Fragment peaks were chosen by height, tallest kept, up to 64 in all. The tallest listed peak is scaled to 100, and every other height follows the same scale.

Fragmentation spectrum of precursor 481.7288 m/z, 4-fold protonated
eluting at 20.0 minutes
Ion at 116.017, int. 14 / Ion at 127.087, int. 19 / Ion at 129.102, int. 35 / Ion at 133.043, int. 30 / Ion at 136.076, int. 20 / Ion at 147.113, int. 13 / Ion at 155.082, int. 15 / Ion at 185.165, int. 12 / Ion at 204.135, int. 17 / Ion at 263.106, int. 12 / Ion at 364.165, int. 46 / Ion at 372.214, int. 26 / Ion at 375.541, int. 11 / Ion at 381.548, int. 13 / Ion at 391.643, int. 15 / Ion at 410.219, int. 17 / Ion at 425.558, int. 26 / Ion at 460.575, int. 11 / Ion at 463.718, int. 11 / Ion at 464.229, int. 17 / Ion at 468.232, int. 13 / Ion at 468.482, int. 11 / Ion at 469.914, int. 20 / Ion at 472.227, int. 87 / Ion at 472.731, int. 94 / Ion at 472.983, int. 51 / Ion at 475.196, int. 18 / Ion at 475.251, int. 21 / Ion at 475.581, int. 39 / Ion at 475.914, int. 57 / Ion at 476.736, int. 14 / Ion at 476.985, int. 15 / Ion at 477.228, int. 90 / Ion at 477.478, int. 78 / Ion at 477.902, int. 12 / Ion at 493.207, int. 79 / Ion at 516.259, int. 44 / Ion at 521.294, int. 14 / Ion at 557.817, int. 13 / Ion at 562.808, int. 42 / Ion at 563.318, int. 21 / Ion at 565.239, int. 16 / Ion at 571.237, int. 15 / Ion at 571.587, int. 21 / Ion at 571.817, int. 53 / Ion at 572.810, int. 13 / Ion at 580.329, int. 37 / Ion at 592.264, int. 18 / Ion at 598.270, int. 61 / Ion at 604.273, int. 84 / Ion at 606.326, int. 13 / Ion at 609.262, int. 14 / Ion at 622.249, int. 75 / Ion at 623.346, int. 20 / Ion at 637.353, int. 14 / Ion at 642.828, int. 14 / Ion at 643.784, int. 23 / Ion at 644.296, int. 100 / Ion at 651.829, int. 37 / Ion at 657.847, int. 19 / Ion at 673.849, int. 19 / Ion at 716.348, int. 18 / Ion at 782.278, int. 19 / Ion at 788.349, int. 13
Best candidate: IVHTGEKLYTC[Carbamidomethyl]EEC[Carbamidomethyl]GK
Probability: 99%
Mods: carbamidomethylation on C11 and carbamidomethylation on C14 | Chemical formula: C81H130N22O28S2 | Calculated mass: 1922.8866 Da | Cleavages seen: 9 of 15 | Precursor neutral mass: 1922.886 Da
Peaks accounted for:
y1-H2O 129.102
Imm-C(cam) 133.043
Imm-Y 136.076
y1 147.113
a2 185.165
y2 204.135
y3 364.165
b10^3 381.548
y6^2 391.643
y4-H2O 475.196
precursor-H2O^4 477.228
precursor-NH3^4 477.478
b12^3 477.902
y4 493.207
b9^2 521.294
b10-H2O^2 562.808
y9-H2O^2 571.237
b10^2 571.817
y15^3 604.273
y5 622.249
b11-H2O^2 642.828
y10^2 644.296
b11^2 651.829
b12^2 716.348
y6 782.278

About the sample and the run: Sample details: run type: standard. Fragment ions were generated by HCD. These are synthetic peptides, not a digest.